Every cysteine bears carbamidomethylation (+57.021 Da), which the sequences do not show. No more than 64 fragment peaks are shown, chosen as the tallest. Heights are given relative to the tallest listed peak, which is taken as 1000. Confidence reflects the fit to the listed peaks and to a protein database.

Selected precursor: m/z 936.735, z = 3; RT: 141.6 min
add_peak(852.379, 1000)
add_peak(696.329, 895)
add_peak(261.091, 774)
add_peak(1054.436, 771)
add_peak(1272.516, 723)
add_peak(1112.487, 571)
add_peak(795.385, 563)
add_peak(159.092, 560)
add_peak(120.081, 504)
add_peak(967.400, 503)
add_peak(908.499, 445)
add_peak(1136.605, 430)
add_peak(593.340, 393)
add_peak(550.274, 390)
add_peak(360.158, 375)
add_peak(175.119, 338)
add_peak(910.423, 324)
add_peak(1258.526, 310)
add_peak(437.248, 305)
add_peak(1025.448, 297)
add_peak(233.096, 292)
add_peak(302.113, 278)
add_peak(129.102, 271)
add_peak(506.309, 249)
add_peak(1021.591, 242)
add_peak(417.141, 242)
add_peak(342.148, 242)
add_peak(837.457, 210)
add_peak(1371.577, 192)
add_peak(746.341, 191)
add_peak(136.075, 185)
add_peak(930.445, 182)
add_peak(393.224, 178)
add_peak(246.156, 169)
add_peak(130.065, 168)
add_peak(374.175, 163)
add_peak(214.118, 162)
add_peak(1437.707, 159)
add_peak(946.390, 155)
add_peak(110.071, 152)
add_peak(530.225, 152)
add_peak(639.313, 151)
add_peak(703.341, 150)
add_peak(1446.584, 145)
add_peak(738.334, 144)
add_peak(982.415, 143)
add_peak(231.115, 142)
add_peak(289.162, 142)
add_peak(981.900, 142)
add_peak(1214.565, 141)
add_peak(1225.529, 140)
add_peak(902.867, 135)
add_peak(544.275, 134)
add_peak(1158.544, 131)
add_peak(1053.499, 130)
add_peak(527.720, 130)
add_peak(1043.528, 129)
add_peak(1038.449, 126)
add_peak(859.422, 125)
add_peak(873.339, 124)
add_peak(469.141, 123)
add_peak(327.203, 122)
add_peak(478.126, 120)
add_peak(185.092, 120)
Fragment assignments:
175.119 y1
289.162 y3
550.274 y6
852.379 y10
967.400 y11
1054.436 y12
527.720 y12++
1258.526 y14
1446.584 y16
902.867 y19++
946.390 y20++
981.900 y21++
1038.449 y22++
261.091 b2
360.158 b3
342.148 b3-H2O
233.096 a2
374.175 internal MEL
120.081 imm F
Peptide: EMVMELLASKDDGMGFSN(+0.98)GMGGFGGGGR - near certain
Molecular formula: C116H182N32O41S4 | Explained intensity: 37% | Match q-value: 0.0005 | Source protein: K Homology domain-containing protein (DPMN_150610, A0A9D4FE32) | Measured neutral mass: 2807.183 Da | Order not shown by the fragments: E1-M2, M4-L6, K10-D12, G13-M14, G15-F16, G19-G22, F23-G25

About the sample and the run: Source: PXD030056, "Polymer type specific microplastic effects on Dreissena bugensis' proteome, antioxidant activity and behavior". Derived from Dreissena rostriformis bugensis. Conditions of this sample: material: digestive gland. The enzyme used for digestion was trypsin. Analysis was carried out on Q Exactive HF-X.